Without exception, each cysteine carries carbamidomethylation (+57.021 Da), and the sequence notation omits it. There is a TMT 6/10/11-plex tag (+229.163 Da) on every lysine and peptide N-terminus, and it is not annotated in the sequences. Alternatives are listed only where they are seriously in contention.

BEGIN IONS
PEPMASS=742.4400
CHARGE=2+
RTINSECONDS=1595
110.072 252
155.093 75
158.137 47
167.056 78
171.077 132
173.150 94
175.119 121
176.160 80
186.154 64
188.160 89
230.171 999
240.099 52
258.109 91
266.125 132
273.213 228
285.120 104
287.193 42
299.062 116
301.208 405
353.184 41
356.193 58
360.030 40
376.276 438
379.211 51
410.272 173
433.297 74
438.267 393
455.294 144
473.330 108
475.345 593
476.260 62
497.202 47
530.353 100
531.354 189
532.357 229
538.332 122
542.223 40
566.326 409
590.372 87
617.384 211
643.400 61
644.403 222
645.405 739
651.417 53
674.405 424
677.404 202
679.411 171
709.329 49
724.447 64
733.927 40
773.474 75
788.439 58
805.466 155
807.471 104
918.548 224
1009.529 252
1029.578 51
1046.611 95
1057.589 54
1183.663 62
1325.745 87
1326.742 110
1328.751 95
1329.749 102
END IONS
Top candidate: AHQLQSDVK - almost certain, 99%
Calculated monoisotopic mass: 1482.8560 Da | Precursor mass error: +6.3 ppm | Share of listed intensity explained: 55% | Measured neutral mass: 1482.865 Da
Identified fragments:
imm H: 110.07
whole tag: 230.17
internal HQ: 266.13
a1: 273.21
b1: 301.21
y1: 376.28
internal HQL: 379.21
a2: 410.27
b2: 438.27
y2: 475.35
a3: 538.33
b3: 566.33
y3: 590.37
a4: 651.42
y4: 677.40
b4: 679.41
precursor-NH3++: 733.93
y5-NH3: 788.44
y5: 805.47
b5: 807.47
y6: 918.55
b7: 1009.53
y7-NH3: 1029.58
y7: 1046.61
y8: 1183.66

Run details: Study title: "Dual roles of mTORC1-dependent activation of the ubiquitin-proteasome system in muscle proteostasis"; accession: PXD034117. Source species: Mus musculus. The enzyme used for digestion was trypsin. The spectra were recorded on Q Exactive HF.